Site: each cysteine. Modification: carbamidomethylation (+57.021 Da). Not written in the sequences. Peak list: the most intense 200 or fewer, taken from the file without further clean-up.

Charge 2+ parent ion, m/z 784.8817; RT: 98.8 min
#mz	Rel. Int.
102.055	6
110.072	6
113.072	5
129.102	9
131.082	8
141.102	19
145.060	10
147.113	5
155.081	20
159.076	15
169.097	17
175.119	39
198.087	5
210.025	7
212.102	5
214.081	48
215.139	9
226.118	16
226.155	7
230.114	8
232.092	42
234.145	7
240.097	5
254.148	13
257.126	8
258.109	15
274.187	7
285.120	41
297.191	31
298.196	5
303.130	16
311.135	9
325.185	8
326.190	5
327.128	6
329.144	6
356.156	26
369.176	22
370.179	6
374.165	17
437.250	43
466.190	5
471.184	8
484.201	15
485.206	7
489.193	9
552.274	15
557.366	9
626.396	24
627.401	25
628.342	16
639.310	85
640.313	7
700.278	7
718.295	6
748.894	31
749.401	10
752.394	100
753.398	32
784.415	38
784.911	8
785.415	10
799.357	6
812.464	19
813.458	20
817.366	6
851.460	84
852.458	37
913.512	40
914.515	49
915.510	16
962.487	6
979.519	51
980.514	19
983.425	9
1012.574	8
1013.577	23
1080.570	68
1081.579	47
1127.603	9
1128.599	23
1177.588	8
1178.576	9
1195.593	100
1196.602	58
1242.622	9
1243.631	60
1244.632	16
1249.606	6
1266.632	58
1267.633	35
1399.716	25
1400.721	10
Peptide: SGSAADTQVISDYVR
How sure: 99%
Mods: none; Precursor mass error: +0.7 ppm; Share of listed intensity explained: 60%; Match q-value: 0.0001; Residues whose order the peaks leave open: S1-G2
Ions assigned:
| m/z | ion |
|---|---|
| 131.082 | int. SA-CO |
| 145.060 | b2 |
| 159.076 | int. SA |
| 175.119 | y1 |
| 212.102 | int. TQ-H2O |
| 214.081 | b3-H2O |
| 230.114 | int. TQ |
| 232.092 | b3 |
| 258.109 | int. AAD |
| 274.187 | y2 |
| 285.120 | b4-H2O |
| 303.130 | b4 |
| 356.156 | b5-H2O |
| 374.165 | b5 |
| 437.250 | y3 |
| 471.184 | b6-H2O |
| 489.193 | b6 |
| 552.274 | y4 |
| 639.310 | y5 |
| 640.313 | y5 M+1 |
| 718.295 | b8 |
| 752.394 | y6 |
| 753.398 | y6 M+1 |
| 799.357 | b9-H2O |
| 817.366 | b9 |
| 851.460 | y7 |
| 852.458 | y7 M+1 |
| 962.487 | y8-NH3 |
| 979.519 | y8 |
| 980.514 | y8 M+1 |
| 1080.570 | y9 |
| 1081.579 | y9 M+1 |
| 1177.588 | y10-H2O |
| 1178.576 | y10-NH3 |
| 1195.593 | y10 |
| 1196.602 | y10 M+1 |
| 1249.606 | y11-NH3 |
| 1266.632 | y11 |
| 1267.633 | y11 M+1 |

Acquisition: The proteins underwent trypsin digestion. Measurements were performed with Q Exactive as the instrument.